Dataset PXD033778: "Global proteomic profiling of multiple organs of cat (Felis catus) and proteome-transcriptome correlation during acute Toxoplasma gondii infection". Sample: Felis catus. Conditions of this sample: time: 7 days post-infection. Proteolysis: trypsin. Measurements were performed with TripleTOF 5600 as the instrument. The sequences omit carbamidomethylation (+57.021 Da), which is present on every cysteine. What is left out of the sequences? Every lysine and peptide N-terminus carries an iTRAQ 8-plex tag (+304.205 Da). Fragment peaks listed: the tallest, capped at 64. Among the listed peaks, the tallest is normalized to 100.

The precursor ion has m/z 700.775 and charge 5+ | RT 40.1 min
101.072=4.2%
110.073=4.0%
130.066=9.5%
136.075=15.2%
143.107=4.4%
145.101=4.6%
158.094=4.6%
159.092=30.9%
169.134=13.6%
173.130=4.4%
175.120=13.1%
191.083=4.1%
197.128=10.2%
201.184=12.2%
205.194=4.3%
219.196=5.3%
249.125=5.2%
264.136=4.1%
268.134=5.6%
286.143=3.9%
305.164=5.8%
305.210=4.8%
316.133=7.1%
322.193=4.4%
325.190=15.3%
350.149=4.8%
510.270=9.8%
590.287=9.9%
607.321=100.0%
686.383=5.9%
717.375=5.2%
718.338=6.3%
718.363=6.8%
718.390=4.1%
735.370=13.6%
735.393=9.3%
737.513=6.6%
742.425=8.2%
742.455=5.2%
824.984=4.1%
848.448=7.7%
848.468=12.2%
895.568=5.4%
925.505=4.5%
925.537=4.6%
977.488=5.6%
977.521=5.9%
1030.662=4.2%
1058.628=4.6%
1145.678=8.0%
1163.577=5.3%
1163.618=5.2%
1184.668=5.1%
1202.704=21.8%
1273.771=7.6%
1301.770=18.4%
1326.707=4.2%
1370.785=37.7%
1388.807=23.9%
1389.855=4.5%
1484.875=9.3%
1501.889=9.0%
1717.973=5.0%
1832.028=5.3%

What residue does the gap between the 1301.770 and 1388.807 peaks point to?
Gap: 87.037 | Match: serine (S) | Residue mass: 87.032

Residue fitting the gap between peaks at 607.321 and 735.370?
The peaks are 128.049 apart, matching glutamine (Q) with residue mass 128.059.

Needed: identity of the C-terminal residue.
It is arginine (R).

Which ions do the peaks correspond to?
[(175.12, "y1 +R"), (322.19, "y2 +F"), (510.27, "y4 +ST"), (607.32, "y5 +P"), (735.37, "y6 +Q"), (848.47, "y7 +I"), (977.52, "y8 +E"), (1163.58, "y9 +W"), (737.51, "b1 +K"), (895.57, "b3 +AS"), (1145.68, "b5 +YS"), (1202.70, "b6 +G"), (1301.77, "b7 +V"), (1388.81, "b8 +S"), (1501.89, "b9 +L"), (824.98, "b10++ +F"), (925.51, "b12++ +SN"), (1326.71, "b18++"), (158.09, "y1-NH3"), (305.16, "y2-NH3"), (590.29, "y5-NH3"), (717.38, "y6-H2O"), (718.36, "y6-NH3"), (1370.79, "b8-H2O"), (686.38, "b8-NH3++"), (1484.88, "b9-NH3"), (1717.97, "b11-H2O"), (1832.03, "b12-H2O"), (1273.77, "a7"), (169.13, "internal PV-CO"), (197.13, "internal PV"), (249.13, "internal TF"), (286.14, "internal PST"), (316.13, "internal WE"), (325.19, "internal PVQ"), (350.15, "internal YW"), (101.07, "imm Q"), (136.08, "imm Y"), (159.09, "imm W")]

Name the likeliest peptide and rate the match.
- KASYSGVSLFSNPVQYWEIQPSTFR | very high, 99%

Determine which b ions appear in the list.
b1, b3, b5, b6, b7, b8, b9, b10, b12 and b18.

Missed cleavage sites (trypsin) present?
Count: 1. Location: after K1.

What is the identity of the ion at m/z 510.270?
That peak, m/z 510.270, is y4: the last 4 residues (STFR), charge 1+.